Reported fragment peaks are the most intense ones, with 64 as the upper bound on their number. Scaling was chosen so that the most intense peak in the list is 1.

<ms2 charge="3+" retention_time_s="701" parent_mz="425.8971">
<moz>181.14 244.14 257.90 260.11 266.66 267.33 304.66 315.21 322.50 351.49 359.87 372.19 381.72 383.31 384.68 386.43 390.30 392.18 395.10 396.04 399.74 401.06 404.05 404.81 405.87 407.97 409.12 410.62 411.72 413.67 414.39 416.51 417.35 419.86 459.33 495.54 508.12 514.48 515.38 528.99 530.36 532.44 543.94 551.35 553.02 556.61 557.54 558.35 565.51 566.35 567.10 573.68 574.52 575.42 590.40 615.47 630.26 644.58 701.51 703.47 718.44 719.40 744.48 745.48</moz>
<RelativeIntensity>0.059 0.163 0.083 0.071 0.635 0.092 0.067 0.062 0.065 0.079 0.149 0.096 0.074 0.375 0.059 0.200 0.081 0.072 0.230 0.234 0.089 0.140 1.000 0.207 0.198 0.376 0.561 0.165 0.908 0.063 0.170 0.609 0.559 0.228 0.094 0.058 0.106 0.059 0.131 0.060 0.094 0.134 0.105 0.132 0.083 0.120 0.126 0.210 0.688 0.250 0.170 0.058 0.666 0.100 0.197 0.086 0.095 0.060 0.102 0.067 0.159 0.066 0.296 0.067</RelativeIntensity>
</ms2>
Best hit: [Carbamyl]-TARSVGEARASK [medium]
Precursor neutral mass: 1274.669 Da
Annotated peaks: 532.44: y5; 266.66: y5^2; 718.44: y7 +GE; 359.87: y7^2; 409.12: y8^2 +V; 372.19: b3 +[Carbamyl]-TAR; 459.33: b4 +S; 558.35: b5 +V; 615.47: b6 +G; 744.48: b7 +E; 407.97: b8^2 +A; 565.51: b11^2 +RAS; 514.48: y5-H2O; 515.38: y5-NH3; 719.40: y7 13C; 745.48: b7 13C

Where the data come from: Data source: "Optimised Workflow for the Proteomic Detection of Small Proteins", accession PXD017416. Sample organism: Bacillus subtilis subsp. subtilis str. 168. Experimental condition: strain: 168 trp+; material: cells; extract: Lys-C digest; method: LTQ Orbitrap Elite, CID. Fragmented using CID. The fragment scans are low resolution (about ±0.5 m/z).